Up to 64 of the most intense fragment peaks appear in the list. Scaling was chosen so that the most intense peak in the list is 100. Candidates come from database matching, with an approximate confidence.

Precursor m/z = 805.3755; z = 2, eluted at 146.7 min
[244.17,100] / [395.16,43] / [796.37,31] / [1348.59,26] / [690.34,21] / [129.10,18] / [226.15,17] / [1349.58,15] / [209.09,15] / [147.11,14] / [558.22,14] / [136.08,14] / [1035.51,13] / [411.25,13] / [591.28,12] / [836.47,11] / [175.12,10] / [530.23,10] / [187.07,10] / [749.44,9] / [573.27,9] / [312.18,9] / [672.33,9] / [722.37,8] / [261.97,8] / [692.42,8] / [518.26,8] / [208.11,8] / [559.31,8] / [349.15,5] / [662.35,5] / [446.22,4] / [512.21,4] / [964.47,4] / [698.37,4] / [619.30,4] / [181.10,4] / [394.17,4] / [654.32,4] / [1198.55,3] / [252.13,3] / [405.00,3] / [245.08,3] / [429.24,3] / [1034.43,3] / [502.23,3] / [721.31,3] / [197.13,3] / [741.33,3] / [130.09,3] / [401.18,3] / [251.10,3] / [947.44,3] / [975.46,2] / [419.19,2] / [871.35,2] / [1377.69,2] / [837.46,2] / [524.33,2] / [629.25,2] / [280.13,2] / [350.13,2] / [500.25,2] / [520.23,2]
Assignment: QPADYANQYLSDPK (near certain, 99%)
PTMs: none
Precursor error: -3.4 ppm
Intensity explained: 68%
Cleavages seen: 7 of 13
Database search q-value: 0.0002
From protein: E1 ubiquitin-activating enzyme (TRIADDRAFT_25768, B3RWM5)
Precursor neutral mass: 1608.736 Da
Annotation:
129.10,y1-H2O+
130.09,y1-NH3+
136.08,immonium Y
147.11,y1+
187.07,internal AD
208.11,b2-H2O+
209.09,b2-NH3+
226.15,y2-H2O+
244.17,y2+
280.13,b3-NH3+
349.15,internal YAN
350.13,internal ADY
394.17,b4-H2O+
395.16,b4-NH3+
446.22,y4+
518.26,y9++
558.22,b5-NH3+
559.31,y5+
591.28,y10-NH3++
629.25,b6-NH3+
722.37,y6+
796.37,precursor-H2O++
871.35,b8-NH3+
964.47,y8+
1034.43,b9-NH3+
1035.51,y9+
1348.59,b12-H2O+
1349.58,b12-NH3+

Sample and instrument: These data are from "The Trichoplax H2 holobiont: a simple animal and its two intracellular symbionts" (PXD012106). Origin (species): Trichoplax sp. H2. Recorded for this sample: material: whole animals. The digesting enzyme was trypsin. Which instrument and fragmentation? Q Exactive and HCD.